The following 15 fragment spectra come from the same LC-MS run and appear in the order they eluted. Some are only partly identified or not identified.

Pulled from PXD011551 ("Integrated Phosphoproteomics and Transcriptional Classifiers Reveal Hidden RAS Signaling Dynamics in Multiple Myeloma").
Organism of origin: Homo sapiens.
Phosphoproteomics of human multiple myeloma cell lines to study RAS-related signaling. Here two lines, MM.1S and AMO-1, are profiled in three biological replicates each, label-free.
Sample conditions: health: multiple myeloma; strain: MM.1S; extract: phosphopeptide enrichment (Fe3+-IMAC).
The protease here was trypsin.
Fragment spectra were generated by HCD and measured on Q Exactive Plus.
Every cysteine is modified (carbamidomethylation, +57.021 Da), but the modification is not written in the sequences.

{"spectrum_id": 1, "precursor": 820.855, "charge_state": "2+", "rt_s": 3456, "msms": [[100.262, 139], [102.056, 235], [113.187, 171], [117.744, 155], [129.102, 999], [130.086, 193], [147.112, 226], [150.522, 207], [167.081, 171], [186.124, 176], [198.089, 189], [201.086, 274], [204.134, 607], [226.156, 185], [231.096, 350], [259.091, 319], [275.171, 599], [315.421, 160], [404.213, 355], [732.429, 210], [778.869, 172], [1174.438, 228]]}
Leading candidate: EEAEGS(ph)PETKVEAGK, 0.85; or EEAEGSPET(ph)KVEAGK, 0.05
Mods: phosphorylation on S6; Bond coverage: 6 of 14; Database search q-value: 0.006; Source protein: Rho GTPase-activating protein 30 (ARHGAP30, Q7Z6I6); Residues: 673-687
Fragment ions (best match): 102.056: a1; 129.102: y1-18; 130.086: y1-17; 147.112: y1; 186.124: y2-18; 201.086: internal-EA; 204.134: y2; 231.096: a2; 259.091: b2; 275.171: y3; 404.213: y4; 732.429: y7

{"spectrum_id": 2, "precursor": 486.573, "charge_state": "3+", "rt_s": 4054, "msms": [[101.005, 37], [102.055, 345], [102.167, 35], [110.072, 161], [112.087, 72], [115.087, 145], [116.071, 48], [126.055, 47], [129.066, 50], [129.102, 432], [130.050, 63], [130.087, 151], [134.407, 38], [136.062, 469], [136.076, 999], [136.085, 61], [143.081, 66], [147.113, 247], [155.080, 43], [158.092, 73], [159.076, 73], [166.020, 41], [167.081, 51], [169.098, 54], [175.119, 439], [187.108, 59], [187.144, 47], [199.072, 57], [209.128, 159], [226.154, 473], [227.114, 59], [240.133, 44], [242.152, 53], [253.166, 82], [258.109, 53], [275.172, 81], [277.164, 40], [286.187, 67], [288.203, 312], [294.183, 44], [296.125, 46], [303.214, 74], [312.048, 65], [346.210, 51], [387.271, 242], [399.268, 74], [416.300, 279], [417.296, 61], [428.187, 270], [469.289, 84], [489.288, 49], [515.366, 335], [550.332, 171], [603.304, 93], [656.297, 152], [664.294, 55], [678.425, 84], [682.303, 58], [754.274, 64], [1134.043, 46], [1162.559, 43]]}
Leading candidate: KPS(ph)EEEYVIRK, 0.98
Mods: phosphorylation on S3; Bond coverage: 6 of 10; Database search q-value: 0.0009; Source protein: Rho guanine nucleotide exchange factor 6 (ARHGEF6, Q15052); Residues: 638-648
Fragment ions: 102.055: imm E; 112.087: imm R-17; 129.102: y1-18; 130.087: y1-17; 136.076: imm Y; 147.113: y1; 209.128: b2-17; 226.154: b2; 286.187: y2-17; 303.214: y2; 399.268: y3-17; 416.300: y3; 515.366: y4; 656.297: b10^2+; 678.425: y5; 682.303: b6-98

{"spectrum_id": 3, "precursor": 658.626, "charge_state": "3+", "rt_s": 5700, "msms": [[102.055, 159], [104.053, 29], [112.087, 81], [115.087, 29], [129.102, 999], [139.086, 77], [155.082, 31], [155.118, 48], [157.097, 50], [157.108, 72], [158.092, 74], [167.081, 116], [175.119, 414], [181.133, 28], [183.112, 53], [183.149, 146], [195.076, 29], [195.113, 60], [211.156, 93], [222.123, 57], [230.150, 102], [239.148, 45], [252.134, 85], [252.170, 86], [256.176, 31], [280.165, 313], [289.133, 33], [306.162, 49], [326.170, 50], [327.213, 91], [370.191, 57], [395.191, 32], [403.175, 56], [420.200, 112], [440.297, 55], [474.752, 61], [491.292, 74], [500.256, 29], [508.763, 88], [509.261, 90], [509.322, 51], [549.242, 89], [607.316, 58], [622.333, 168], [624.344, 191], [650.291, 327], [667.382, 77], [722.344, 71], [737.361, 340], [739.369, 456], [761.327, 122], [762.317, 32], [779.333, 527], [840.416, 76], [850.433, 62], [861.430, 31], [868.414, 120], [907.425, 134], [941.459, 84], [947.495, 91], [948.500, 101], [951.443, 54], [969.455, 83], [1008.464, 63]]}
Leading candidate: RVALS(ph)DDETKETENMR, 0.99
Mods: phosphorylation on S5; Bond coverage: 11 of 15; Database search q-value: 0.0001; Source protein: DNA polymerase delta subunit 3 (POLD3, Q15054); Residues: 303-318
Fragment ions: 102.055: imm E; 104.053: imm M; 112.087: imm R-17; 157.108: y1-18; 158.092: y1-17; 175.119: y1; 230.150: internal-TK; 239.148: b2-17; 256.176: b2; 289.133: y2-17; 306.162: y2; 327.213: b3; 370.191: b7-98^2+; 403.175: y3-17; 420.200: y3; 440.297: b4; 509.322: b5-98; 549.242: y4; 624.344: b6-98; 650.291: y5; 739.369: b7-98; 761.327: y6-18; 779.333: y6; 868.414: b8-98; 907.425: y7; 969.455: b9-98; 1008.464: y8

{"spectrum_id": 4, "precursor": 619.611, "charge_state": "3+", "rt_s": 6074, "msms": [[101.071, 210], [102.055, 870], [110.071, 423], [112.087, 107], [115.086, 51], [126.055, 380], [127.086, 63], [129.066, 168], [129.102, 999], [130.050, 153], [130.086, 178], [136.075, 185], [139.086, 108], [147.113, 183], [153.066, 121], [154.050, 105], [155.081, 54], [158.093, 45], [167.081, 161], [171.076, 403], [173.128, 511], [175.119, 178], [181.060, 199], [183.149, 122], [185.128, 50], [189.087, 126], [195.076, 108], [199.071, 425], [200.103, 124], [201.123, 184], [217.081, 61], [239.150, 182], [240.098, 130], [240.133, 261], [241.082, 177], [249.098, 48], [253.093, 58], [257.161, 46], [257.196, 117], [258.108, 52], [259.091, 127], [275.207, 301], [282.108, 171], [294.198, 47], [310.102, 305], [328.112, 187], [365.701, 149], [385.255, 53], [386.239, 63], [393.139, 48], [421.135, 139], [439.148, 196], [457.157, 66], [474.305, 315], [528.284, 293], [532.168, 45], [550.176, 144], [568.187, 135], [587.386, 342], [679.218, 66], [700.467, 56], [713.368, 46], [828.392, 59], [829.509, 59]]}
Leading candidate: ESEQES(ph)EEEILAQKK, 0.90; or ES(ph)EQESEEEILAQKK, 0.05
Mods: phosphorylation on S6; Bond coverage: 7 of 14; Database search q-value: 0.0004; Source protein: HIRA-interacting protein 3 (HIRIP3, Q9BW71); Residues: 222-236
Fragment ions (best match): 101.071: imm Q; 102.055: a1; 129.102: y1-18; 130.086: y1-17; 147.113: y1; 189.087: a2; 199.071: b2-18; 217.081: b2; 257.196: y2-18; 275.207: y2; 294.198: y5^2+; 328.112: b3-18; 385.255: y3-18; 386.239: y3-17; 457.157: b4-17; 474.305: y4; 587.386: y5; 700.467: y6; 829.509: y7

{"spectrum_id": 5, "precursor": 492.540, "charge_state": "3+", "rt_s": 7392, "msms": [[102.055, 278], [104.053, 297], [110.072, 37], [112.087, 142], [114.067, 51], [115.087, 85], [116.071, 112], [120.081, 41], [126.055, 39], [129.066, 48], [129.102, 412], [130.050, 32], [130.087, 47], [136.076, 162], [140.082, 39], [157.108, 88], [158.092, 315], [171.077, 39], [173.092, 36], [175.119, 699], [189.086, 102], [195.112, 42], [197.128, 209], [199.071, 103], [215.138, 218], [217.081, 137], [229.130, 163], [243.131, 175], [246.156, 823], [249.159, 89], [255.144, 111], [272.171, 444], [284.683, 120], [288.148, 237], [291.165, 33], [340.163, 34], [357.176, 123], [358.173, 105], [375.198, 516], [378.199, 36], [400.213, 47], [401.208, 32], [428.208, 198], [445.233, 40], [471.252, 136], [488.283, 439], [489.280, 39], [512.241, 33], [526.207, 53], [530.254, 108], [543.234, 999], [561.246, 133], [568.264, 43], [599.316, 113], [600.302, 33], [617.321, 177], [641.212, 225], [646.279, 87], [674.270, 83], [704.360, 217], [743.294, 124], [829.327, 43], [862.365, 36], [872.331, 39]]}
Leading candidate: RMS(ph)ADMSEIEAR, 0.99
Mods: phosphorylation on S3; Bond coverage: 8 of 11; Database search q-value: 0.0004; Source protein: Mitogen-activated protein kinase kinase kinase 7 (MAP3K7, O43318); Residues: 387-398
Fragment ions: 102.055: imm E; 104.053: imm M; 112.087: imm R-17; 157.108: y1-18; 158.092: y1-17; 175.119: y1; 189.086: internal-SE-28; 199.071: internal-SE-18; 215.138: internal-EI-28; 217.081: internal-SE; 229.130: y2-17; 243.131: internal-EI; 246.156: y2; 288.148: b2; 358.173: y3-17; 375.198: y3; 428.208: b4-98; 471.252: y4-17; 488.283: y4; 543.234: b5-98; 599.316: y5-18; 600.302: y5-17; 617.321: y5; 641.212: b5; 674.270: b6-98; 704.360: y6

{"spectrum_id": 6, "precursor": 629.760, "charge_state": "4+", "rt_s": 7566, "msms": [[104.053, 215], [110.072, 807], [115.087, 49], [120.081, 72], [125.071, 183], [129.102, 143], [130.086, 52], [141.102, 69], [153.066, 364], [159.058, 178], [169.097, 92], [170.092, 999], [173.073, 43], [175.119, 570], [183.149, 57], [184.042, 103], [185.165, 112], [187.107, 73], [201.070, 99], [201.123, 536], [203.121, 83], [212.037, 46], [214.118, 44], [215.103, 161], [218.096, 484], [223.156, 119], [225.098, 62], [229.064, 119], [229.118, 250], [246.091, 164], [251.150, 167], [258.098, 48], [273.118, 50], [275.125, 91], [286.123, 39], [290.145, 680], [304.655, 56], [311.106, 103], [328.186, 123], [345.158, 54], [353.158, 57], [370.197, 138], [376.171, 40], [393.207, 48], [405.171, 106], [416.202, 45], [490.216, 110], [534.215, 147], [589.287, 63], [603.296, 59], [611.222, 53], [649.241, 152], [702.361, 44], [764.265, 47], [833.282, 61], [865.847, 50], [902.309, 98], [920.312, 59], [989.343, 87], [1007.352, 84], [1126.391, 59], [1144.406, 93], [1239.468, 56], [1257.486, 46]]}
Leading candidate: NMVDLVNTHHLHSSS(ph)DDEDDR, 0.65; or NMVDLVNTHHLHSS(ph)SDDEDDR, 0.20; or NMVDLVNTHHLHS(ph)SSDDEDDR, 0.10
Source protein: Serine/threonine-protein phosphatase 6 regulatory subunit 1 (PPP6R1, Q9UPN7); Residues: 517-537
Fragment ions (best match): 104.053: imm M; 110.072: imm H; 175.119: y1; 187.107: internal-VD-28; 201.123: internal-DL-28; 214.118: internal-VN; 215.103: internal-VD; 218.096: a2; 223.156: internal-HL-28; 225.098: internal-HS; 229.064: b2-17; 229.118: internal-DL; 246.091: b2; 251.150: internal-HL; 273.118: y2-17; 275.125: internal-HH; 290.145: y2; 328.186: internal-VDL; 345.158: b3; 353.158: internal-NTH; 376.171: internal-THH; 405.171: y3; 490.216: internal-NTHH; 534.215: y4; 649.241: y5; 764.265: y6; 833.282: y7-98; 920.312: y8-98; 1007.352: y9-98; 1144.406: y10-98; 1257.486: y11-98

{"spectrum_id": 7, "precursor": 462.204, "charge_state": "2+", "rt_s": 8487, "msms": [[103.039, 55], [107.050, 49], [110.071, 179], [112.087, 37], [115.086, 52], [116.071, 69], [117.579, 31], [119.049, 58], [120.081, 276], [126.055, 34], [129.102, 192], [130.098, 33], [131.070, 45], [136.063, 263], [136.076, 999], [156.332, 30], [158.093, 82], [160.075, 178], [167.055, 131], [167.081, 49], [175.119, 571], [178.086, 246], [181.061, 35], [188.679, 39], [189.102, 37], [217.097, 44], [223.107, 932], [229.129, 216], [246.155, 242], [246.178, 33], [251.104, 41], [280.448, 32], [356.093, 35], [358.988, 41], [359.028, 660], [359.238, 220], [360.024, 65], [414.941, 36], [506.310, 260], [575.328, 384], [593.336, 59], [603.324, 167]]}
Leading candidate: SYS(ph)FIAR, 0.90; or S(ph)YSFIAR, 0.05
Mods: phosphorylation on S3; Bond coverage: 5 of 6; Source protein: Calcium homeostasis endoplasmic reticulum protein (CHERP, Q8IWX8); Residues: 902-908
Fragment ions (best match): 112.087: imm R-17; 120.081: imm F; 136.076: imm Y; 158.093: y1-17; 175.119: y1; 223.107: a2; 229.129: y2-17; 246.155: y2; 251.104: b2; 359.238: y3; 506.310: y4; 575.328: y5-98

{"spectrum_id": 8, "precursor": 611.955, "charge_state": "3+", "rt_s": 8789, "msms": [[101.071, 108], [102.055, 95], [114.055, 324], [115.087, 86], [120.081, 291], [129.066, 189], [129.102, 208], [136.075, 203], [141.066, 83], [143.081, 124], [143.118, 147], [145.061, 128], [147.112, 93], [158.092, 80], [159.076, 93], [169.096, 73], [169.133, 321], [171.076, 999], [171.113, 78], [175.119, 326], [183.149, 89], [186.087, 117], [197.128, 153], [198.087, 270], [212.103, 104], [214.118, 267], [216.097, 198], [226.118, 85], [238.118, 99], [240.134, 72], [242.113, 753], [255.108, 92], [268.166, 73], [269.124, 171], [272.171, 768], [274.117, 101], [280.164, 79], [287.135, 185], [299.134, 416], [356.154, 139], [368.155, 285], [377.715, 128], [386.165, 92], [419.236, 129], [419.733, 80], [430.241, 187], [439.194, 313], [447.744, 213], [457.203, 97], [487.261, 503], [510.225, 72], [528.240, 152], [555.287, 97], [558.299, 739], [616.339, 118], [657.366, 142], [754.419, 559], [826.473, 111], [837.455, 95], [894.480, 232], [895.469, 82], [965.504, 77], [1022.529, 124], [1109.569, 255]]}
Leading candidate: (ac)-AGAGSAAVSGAGT(ph)PVAGPTGR, 0.99
Mods: acetylation on the N-terminus and phosphorylation on T13; Bond coverage: 13 of 20; Source protein: SNARE-associated protein Snapin (SNAPIN, O95295); Residues: 2-22
Fragment ions: 101.071: internal-GA-28; 114.055: b1; 129.066: internal-GA; 141.066: internal-SA-18; 143.081: a2; 143.118: internal-AV-28; 145.061: internal-GS; 158.092: y1-17; 159.076: internal-SA; 169.133: internal-PV-28; 171.076: b2; 171.113: internal-AV; 175.119: y1; 186.087: internal-GAG; 197.128: internal-PV; 198.087: internal-AGS-18; 214.118: a3; 216.097: internal-AGS; 226.118: internal-AGP; 242.113: b3; 268.166: internal-PVA; 287.135: internal-AGSA; 299.134: b4; 368.155: b5-18; 377.715: y8^2+; 386.165: b5; 419.236: y9-98^2+; 430.241: y4; 439.194: b6-18; 447.744: y10-98^2+; 457.203: b6; 487.261: y5; 510.225: b7-18; 528.240: b7; 555.287: y13-98^2+; 558.299: y6; 657.366: y7; 754.419: y8; 837.455: y9-98; 894.480: y10-98; 1022.529: y12-98; 1109.569: y13-98

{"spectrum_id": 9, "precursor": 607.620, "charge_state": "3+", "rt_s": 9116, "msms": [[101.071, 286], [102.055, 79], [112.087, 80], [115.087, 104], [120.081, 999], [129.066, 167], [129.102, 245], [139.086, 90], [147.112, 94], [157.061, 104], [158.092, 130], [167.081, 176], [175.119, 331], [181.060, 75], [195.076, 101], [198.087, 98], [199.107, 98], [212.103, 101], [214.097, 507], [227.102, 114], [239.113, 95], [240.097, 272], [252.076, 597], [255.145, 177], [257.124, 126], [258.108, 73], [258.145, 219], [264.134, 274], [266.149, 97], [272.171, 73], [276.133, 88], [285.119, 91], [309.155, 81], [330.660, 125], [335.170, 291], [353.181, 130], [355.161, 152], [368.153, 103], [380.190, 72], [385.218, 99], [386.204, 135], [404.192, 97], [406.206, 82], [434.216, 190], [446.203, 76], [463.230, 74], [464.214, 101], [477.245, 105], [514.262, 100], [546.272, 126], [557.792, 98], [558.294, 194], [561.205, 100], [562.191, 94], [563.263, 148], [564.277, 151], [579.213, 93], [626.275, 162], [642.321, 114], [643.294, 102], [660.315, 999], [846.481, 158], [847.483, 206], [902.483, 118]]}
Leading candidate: AAS(ph)PPASASDLIEQQQK, 0.80
Fragment ions: 101.071: imm Q; 102.055: imm E; 115.087: a2; 129.102: y1-18; 147.112: y1; 212.103: b3-98; 258.145: y2-17; 266.149: y4^2+; 309.155: b4-98; 385.218: y3-18; 386.204: y3-17; 406.206: b5-98; 477.245: b6-98; 514.262: y4-17; 564.277: b7-98; 642.321: y5-18; 643.294: y5-17

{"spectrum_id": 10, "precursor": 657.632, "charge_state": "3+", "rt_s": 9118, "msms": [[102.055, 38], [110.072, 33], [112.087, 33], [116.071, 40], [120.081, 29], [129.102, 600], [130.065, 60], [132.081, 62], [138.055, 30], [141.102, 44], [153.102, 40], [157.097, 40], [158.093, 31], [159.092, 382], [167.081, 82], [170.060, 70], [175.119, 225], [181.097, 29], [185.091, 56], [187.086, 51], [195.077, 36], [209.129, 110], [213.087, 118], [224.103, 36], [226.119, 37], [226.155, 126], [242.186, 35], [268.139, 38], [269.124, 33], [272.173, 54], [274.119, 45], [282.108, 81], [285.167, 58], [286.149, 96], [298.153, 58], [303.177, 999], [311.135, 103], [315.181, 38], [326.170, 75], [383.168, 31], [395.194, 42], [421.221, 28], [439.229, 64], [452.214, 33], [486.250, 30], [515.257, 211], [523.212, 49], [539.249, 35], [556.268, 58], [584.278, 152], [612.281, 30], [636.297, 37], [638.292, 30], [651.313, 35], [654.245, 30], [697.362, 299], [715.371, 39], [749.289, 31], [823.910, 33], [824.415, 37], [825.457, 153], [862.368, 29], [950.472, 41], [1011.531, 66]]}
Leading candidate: KPSGS(ph)PDLWKLS(ph)PDQR, 0.70; or KPS(ph)GSPDLWKLS(ph)PDQR, 0.25
Source protein: Chromosome alignment-maintaining phosphoprotein 1 (CHAMP1, Q96JM3); Residues: 441-456
Fragment ions (best match): 112.087: imm R-17; 157.097: b3^2+; 158.093: y1-17; 159.092: imm W; 167.081: internal-PS-18; 175.119: y1; 185.091: internal-PS; 209.129: b2-17; 213.087: internal-PD; 226.155: b2; 242.186: internal-KL; 285.167: y2-18; 286.149: y2-17; 303.177: y2; 315.181: internal-WK; 326.170: internal-PDL; 439.229: b5-98; 515.257: y4; 584.278: y5-98; 651.313: b7-98; 697.362: y6-98; 749.289: b7; 825.457: y7-98; 862.368: b8; 950.472: b9-98; 1011.531: y8-98

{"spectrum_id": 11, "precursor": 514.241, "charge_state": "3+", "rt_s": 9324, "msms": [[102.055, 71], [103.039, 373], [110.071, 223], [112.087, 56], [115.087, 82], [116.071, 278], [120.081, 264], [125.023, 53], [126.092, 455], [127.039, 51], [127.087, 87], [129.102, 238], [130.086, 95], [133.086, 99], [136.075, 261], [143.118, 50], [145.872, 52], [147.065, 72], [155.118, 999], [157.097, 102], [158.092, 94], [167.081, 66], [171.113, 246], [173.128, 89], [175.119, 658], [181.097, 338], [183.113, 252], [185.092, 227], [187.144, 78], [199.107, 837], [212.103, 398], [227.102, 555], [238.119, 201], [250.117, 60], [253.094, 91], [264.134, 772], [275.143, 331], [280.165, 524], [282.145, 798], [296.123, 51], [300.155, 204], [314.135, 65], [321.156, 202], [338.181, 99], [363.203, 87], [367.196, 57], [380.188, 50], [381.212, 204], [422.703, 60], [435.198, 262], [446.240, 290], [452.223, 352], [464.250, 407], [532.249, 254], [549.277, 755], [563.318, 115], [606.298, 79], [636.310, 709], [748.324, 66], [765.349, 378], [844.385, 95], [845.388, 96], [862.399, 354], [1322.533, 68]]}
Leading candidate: S(ph)LPTTVPESPNYR, 0.90
Mods: phosphorylation on S1; Bond coverage: 7 of 12; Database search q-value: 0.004; Source protein: La-related protein 1 (LARP1, Q6PKG0); Residues: 766-778
Fragment ions: 102.055: imm E; 112.087: imm R-17; 136.075: imm Y; 158.092: y1-17; 175.119: y1; 183.113: b2-98; 253.094: a2; 275.143: y4^2+; 280.165: b3-98; 282.145: internal-PTT-18; 296.123: internal-PES-18; 300.155: internal-PTT; 314.135: internal-PES; 321.156: y2-17; 338.181: y2; 381.212: b4-98; 422.703: y7-18^2+; 435.198: y3-17; 452.223: y3; 532.249: y4-17; 549.277: y4; 636.310: y5; 748.324: y6-17; 765.349: y6; 844.385: y7-18; 845.388: y7-17; 862.399: y7

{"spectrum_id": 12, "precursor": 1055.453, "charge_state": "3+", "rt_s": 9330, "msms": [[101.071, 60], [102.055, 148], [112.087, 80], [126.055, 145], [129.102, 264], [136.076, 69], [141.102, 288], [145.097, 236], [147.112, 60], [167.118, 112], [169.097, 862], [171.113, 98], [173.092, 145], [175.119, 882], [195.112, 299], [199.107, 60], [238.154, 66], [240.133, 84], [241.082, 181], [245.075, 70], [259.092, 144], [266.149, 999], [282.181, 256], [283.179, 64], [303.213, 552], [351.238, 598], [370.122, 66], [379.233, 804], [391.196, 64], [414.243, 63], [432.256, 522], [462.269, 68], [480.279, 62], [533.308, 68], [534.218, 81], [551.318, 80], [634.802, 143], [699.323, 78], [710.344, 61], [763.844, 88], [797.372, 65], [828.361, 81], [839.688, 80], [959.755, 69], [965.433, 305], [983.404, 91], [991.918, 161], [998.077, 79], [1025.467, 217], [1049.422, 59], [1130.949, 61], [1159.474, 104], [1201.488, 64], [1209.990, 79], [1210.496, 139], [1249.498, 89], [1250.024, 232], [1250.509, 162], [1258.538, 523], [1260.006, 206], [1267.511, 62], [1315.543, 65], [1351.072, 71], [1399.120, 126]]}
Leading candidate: TAPPALPTGYDS(ph)EEEEESRPMSYDEKR, 0.98
Mods: phosphorylation on S12; Bond coverage: 12 of 26; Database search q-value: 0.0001; Source protein: Bromodomain-containing protein 2 (BRD2, P25440); Residues: 622-648
Fragment ions: 102.055: imm E; 112.087: imm R-17; 136.076: imm Y; 145.097: a2; 173.092: b2; 175.119: y1; 266.149: internal-APP; 282.181: internal-PAL; 303.213: y2; 379.233: internal-PPAL; 414.243: y3-18; 432.256: y3; 480.279: internal-PALPT; 533.308: b6-18; 534.218: internal-PTGYD; 551.318: b6; 634.802: y10^2+; 699.323: y11^2+; 710.344: y5; 763.844: y12^2+; 797.372: y6; 828.361: y13^2+; 991.918: y16-98^2+; 1025.467: y8; 1049.422: y17-98^2+; 1130.949: y18-98^2+; 1159.474: y19-98^2+; 1209.990: y20-98^2+; 1210.496: y20-98^2+ M+1; 1258.538: y21-98^2+; 1399.120: y24-98^2+

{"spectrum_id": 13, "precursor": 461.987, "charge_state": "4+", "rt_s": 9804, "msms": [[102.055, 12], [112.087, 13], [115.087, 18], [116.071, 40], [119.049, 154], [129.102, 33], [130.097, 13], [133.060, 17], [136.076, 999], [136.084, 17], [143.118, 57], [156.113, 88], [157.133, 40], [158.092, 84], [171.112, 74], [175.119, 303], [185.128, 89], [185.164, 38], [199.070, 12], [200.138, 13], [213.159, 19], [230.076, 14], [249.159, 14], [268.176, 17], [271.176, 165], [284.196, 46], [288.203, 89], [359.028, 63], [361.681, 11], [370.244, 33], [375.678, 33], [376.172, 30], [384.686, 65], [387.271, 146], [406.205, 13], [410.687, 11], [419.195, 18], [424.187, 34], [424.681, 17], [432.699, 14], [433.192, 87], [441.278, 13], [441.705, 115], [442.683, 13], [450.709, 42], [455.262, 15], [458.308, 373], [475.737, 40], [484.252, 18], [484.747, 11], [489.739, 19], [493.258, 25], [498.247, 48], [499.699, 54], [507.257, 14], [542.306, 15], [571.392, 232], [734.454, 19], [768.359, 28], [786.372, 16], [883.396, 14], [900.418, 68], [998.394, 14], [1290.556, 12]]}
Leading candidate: KRTSS(ph)EDNLYLAVLR, 0.45; or KRTS(ph)SEDNLYLAVLR, 0.35; or KRT(ph)SSEDNLYLAVLR, 0.20
Source protein: Isoform 4 of Plectin (PLEC, Q15149-4); Residues: 17-31
Fragment ions (best match): 102.055: imm E; 112.087: imm R-17; 136.076: imm Y; 143.118: internal-AV-28; 157.133: internal-LA-28; 158.092: y1-17; 171.112: internal-AV; 175.119: y1; 185.128: internal-LA; 185.164: internal-VL-28; 213.159: internal-VL; 230.076: internal-DN; 268.176: b2-17; 271.176: y2-17; 284.196: internal-LAV; 288.203: y2; 370.244: y3-17; 387.271: y3; 441.278: y4-17; 442.683: b7^2+; 450.709: b8-98^2+; 458.308: y4; 499.699: b8^2+; 507.257: b9-98^2+; 542.306: b5-98; 571.392: y5; 734.454: y6; 786.372: b7-98; 900.418: b8-98; 998.394: b8

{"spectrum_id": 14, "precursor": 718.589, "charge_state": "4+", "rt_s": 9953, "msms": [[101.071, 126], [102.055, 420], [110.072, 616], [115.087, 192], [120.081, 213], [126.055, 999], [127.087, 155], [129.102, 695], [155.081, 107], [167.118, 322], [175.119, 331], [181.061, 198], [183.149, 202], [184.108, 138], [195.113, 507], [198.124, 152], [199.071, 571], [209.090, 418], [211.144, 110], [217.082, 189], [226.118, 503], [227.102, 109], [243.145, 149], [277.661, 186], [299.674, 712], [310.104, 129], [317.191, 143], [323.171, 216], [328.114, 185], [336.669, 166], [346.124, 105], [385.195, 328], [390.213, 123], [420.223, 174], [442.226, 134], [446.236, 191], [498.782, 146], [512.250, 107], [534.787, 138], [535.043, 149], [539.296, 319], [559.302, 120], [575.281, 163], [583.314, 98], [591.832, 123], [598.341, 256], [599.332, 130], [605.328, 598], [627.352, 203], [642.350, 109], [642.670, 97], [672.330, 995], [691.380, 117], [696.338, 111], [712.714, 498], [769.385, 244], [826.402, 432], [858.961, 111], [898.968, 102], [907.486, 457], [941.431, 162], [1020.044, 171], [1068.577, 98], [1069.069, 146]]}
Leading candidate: NKFGS(ph)ADNIAHLKDPLEDGPPEEAAR, 0.90
Mods: phosphorylation on S5; Bond coverage: 10 of 25; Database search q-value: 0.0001; Source protein: Transmembrane and coiled-coil domains protein 2 (TMCC2, O75069); Residues: 434-459
Fragment ions: 102.055: imm E; 110.072: imm H; 120.081: imm F; 175.119: y1; 226.118: b2-17; 243.145: b2; 317.191: y3; 336.669: y6^2+; 385.195: y7^2+; 390.213: b3; 446.236: y4; 575.281: y5; 672.330: y6; 769.385: y7; 826.402: y8; 941.431: y9

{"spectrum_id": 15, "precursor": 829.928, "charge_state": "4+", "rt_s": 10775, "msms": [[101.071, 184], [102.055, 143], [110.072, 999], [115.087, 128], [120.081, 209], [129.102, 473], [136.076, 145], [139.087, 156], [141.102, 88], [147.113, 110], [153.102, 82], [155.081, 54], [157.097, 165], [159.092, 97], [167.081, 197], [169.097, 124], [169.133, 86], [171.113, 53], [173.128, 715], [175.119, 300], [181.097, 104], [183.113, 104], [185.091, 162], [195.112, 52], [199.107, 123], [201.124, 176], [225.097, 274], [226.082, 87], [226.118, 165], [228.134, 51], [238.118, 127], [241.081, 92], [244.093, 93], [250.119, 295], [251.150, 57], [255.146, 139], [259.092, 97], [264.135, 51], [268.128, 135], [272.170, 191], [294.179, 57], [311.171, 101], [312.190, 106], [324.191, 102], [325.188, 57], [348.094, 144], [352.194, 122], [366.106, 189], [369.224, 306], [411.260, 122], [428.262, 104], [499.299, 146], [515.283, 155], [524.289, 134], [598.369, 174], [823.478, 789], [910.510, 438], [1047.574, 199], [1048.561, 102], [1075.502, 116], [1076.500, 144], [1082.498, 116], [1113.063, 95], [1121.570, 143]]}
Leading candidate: TVPST(ph)PTLVVPHRTDGFAEAIHSPQVAGVPR, 0.55; or TVPS(ph)TPTLVVPHRTDGFAEAIHSPQVAGVPR, 0.20; or TVPSTPT(ph)LVVPHRTDGFAEAIHSPQVAGVPR, 0.10
Source protein: Nucleoprotein TPR (TPR, P12270); Residues: 2133-2163
Fragment ions (best match): 101.071: imm Q; 102.055: imm E; 110.072: imm H; 120.081: imm F; 129.102: internal-GV-28; 157.097: internal-GV; 167.081: internal-PS-18; 171.113: internal-VA; 173.128: a2; 175.119: y1; 181.097: internal-PT-18; 183.113: b2-18; 185.091: internal-PS; 199.107: internal-PT; 201.124: b2; 225.097: internal-HS; 226.118: internal-PQ; 228.134: internal-QV; 251.150: internal-IH; 255.146: y2-17; 272.170: y2; 294.179: internal-PTL-18; 312.190: internal-PTL; 325.188: internal-PQV; 348.094: internal-PST(ph)-18; 366.106: internal-PST(ph); 411.260: internal-PTLV; 428.262: y4; 499.299: y5; 515.283: y10-18^2+; 524.289: y10^2+; 598.369: y6; 823.478: y8; 910.510: y9; 1047.574: y10; 1113.063: y21-17^2+; 1121.570: y21^2+